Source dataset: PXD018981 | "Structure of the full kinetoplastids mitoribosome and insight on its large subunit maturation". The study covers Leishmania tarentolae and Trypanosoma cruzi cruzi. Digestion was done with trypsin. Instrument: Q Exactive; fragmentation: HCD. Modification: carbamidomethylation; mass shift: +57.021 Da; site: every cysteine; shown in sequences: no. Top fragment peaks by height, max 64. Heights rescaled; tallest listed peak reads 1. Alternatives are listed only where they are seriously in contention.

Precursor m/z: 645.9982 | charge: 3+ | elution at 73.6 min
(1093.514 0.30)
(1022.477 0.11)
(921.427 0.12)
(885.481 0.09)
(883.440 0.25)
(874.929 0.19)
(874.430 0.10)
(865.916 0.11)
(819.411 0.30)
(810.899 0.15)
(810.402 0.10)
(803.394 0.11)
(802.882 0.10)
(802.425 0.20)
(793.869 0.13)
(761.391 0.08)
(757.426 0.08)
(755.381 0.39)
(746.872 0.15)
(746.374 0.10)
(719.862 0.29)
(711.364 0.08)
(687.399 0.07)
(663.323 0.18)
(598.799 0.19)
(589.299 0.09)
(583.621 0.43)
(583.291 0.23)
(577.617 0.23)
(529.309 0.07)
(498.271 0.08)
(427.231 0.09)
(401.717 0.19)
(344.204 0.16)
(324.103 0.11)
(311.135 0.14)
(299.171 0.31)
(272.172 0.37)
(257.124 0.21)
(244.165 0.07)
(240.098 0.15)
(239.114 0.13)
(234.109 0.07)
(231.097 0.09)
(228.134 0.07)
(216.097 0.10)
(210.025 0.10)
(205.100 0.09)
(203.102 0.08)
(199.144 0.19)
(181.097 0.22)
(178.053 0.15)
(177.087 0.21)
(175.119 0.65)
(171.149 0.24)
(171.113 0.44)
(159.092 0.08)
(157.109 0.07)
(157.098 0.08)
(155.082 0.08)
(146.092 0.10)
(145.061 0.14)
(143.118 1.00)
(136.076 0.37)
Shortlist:
  AVQQALEHAADDAERRR | 99%
Precursor error: +2.9 ppm | Share of listed intensity explained: 52% | Backbone bonds with an ion: 10 of 16 | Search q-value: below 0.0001 | Protein: Kinteoplast poly(A) polymerase complex 1 subunit (LtaPh_3228700, A0A640KPE5) | Location: 795-811 | Organism: Leishmania tarentolae
Peak identities: {"143.118": "a2", "157.109": "y1-H2O", "171.113": "b2", "175.119": "y1", "228.134": "VQ internal", "244.165": "y3 2+", "257.124": "QQ internal", "299.171": "b3", "344.204": "y5 2+", "401.717": "y6 2+", "427.231": "b4", "498.271": "b5", "589.299": "y15 3+", "598.799": "y10 2+", "663.323": "y11 2+", "687.399": "y5", "719.862": "y12 2+", "746.374": "y13-H2O 2+", "746.872": "y13-NH3 2+", "755.381": "y13 2+", "802.425": "y6", "810.402": "y14-H2O 2+", "810.899": "y14-NH3 2+", "819.411": "y14 2+", "874.430": "y15-H2O 2+", "874.929": "y15-NH3 2+", "883.440": "y15 2+"}